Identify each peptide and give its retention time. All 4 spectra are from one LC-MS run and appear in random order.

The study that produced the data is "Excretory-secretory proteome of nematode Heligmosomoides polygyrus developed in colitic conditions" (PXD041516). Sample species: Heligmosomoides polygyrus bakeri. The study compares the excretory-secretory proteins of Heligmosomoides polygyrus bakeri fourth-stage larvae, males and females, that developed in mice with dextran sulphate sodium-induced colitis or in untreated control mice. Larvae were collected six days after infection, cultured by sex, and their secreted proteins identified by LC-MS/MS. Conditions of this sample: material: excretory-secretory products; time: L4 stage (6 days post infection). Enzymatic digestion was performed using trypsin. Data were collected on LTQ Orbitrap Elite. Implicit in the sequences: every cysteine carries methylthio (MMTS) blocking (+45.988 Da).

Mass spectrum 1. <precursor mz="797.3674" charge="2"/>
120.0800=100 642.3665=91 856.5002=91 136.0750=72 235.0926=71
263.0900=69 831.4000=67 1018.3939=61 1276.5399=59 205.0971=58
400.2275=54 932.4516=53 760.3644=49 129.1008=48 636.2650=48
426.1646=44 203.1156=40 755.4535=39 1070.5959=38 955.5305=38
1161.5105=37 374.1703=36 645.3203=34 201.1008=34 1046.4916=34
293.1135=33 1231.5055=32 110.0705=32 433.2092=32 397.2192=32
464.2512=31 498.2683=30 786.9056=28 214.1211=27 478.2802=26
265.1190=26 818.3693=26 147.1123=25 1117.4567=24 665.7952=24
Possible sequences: {"FGLDDNTADFTGHAL": "strong"}
Interpreted peaks:
Imm-H: 110.0705
Imm-F: 120.0800
b2: 205.0971
y4: 397.2192
b4: 433.2092
y5: 498.2683
y7: 760.3644
y8: 831.4000
y9: 932.4516
y10: 1046.4916
y11: 1161.5105
y12: 1276.5399
Elution time: 109.3 minutes

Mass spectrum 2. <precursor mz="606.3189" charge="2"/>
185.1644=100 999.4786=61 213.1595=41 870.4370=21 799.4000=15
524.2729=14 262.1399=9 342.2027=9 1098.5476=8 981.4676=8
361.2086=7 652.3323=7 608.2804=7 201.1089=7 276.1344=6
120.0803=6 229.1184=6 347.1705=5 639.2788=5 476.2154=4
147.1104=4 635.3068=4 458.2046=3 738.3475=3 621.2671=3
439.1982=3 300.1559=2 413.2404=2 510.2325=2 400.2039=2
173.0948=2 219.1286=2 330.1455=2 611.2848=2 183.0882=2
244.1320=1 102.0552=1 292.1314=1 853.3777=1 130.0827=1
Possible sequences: {"LVQ(deam)AFQYVDK": "very strong"}
Interpreted peaks:
Imm-F: 120.0803
y1: 147.1104
a2: 185.1644
b2: 213.1595
internal VQ(deam): 229.1184
y2-H2O: 244.1320
y2: 262.1399
internal FQ: 276.1344
internal QY: 292.1314
internal VQ(deam)A: 300.1559
b3: 342.2027
internal AFQ: 347.1705
y3: 361.2086
y6^2+: 400.2039
b4: 413.2404
internal FQY: 439.1982
internal Q(deam)AFQ: 476.2154
internal AFQY: 510.2325
y4: 524.2729
y5-NH3: 635.3068
y5: 652.3323
y6: 799.4000
y7: 870.4370
y8-H2O: 981.4676
y8: 999.4786
y9: 1098.5476
Elution time: 87.3 minutes

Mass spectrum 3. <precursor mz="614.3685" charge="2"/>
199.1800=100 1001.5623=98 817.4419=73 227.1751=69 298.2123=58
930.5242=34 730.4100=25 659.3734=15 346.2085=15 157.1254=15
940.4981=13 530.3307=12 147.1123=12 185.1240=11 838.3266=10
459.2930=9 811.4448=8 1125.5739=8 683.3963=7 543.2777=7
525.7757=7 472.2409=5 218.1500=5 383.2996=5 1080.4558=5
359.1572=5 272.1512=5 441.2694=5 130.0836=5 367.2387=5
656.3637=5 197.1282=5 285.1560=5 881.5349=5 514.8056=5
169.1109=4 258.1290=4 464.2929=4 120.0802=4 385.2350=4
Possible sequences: {"LIALSAEAIQAK": "very strong"}
Interpreted peaks:
y1: 147.1123
a2: 199.1800
y2: 218.1500
b2: 227.1751
b3: 298.2123
y3: 346.2085
internal SAEA: 359.1572
y4: 459.2930
y5: 530.3307
y6: 659.3734
y7: 730.4100
y8: 817.4419
y9: 930.5242
y10: 1001.5623
Elution time: 88.3 minutes

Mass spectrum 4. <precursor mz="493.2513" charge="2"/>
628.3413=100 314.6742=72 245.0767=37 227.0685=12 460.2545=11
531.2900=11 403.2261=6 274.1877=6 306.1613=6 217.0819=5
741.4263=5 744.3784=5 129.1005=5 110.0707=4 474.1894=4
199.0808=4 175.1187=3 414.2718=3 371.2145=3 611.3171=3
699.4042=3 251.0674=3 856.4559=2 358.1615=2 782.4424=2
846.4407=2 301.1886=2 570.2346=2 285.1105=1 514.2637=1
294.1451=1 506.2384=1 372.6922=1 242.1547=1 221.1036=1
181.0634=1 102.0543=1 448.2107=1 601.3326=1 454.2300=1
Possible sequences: {"EDIPQEVR": "very strong"}
Interpreted peaks:
a1: 102.0543
y1: 175.1187
a2: 217.0819
b2-H2O: 227.0685
b2: 245.0767
y2: 274.1877
y5-NH3^2+: 306.1613
y5^2+: 314.6742
b3: 358.1615
y6^2+: 371.2145
y3: 403.2261
internal DIPQ: 454.2300
y4-NH3: 514.2637
y4: 531.2900
y5-NH3: 611.3171
y5: 628.3413
y6: 741.4263
y7: 856.4559
Elution time: 44.0 minutes